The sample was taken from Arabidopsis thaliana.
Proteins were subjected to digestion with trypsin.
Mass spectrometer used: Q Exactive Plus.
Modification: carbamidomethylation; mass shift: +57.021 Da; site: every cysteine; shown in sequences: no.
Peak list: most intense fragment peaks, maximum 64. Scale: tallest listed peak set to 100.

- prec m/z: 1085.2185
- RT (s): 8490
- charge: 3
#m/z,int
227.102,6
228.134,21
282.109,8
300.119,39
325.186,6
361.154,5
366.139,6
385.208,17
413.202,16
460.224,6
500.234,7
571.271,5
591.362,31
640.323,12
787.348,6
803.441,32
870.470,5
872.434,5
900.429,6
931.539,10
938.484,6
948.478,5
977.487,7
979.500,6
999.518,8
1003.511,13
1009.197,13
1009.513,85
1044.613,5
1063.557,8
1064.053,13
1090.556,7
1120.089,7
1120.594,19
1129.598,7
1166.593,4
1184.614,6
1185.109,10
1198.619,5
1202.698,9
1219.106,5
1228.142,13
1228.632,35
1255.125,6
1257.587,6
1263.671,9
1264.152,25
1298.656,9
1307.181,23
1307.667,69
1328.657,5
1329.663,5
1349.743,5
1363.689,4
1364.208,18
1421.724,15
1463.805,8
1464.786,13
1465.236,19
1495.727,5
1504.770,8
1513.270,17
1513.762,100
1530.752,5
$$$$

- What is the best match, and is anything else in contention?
  NLPSDISASEIEEEFKN(deam)FGTIKPDGVFLR - 0.95

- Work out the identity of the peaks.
  b2 228.134
PSD-18 internal 282.109
PSD internal 300.119
b3 325.186
LPSD internal 413.202
PSDIS internal 500.234
PSDISA internal 571.271
y5 591.362
b6 640.323
y7 803.441
y15^2+ 870.470
y8 931.539
y17^2+ 999.518
y27^3+ 1009.513
y9 1044.613
y18^2+ 1064.053
y19^2+ 1120.594
y20^2+ 1185.109
y11 1202.698
y21^2+ 1228.632
y22-18^2+ 1255.125
y22^2+ 1264.152
y23-18^2+ 1298.656
y23^2+ 1307.667
y12 1349.743
y24^2+ 1364.208
y25^2+ 1421.724
y13 1464.786
y26^2+ 1465.236
y27-18^2+ 1504.770
y27^2+ 1513.762